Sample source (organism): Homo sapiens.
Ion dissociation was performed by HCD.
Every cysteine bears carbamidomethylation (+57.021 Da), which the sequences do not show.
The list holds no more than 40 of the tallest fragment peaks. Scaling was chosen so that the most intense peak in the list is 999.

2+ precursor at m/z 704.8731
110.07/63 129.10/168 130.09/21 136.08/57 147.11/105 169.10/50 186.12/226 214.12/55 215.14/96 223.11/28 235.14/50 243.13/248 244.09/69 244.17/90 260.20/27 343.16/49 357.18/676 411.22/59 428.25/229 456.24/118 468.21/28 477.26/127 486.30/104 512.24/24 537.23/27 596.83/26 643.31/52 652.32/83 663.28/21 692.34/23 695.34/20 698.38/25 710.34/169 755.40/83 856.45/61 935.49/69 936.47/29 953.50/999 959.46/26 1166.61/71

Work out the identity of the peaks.
147.11,y_1 +K
244.17,y_2 +P
486.30,y_4 +NK
698.38,y_6 +PN[Deamidated]
755.40,y_7 +G
856.45,y_8 +T
953.50,y_9 +P
477.26,y_9^2
1166.61,y_11 +NV
243.13,b_2 +IE
357.18,b_3 +N
456.24,b_4 +V
129.10,y_1-H2O
130.09,y_1-NH3
935.49,y_9-H2O
936.47,y_9-NH3
215.14,a_2
428.25,a_4
186.12,NV-CO internal
214.12,NV internal
244.09,EN internal
343.16,ENV internal
468.21,PTGPN[Deamidated] internal

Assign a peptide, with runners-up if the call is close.
IENVPTGPN[Deamidated]NKPK [confident]

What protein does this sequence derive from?
Peptidyl-prolyl cis-trans isomerase H (PPIH, O43447), residues 154 to 166.

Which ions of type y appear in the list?
y1, y2, y4, y6, y7, y8, y9 and y11.

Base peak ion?
The ion y_9 accounts for m/z 953.50: the last 9 residues (PTGPNNKPK), charge 1+.

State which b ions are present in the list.
b2, b3 and b4.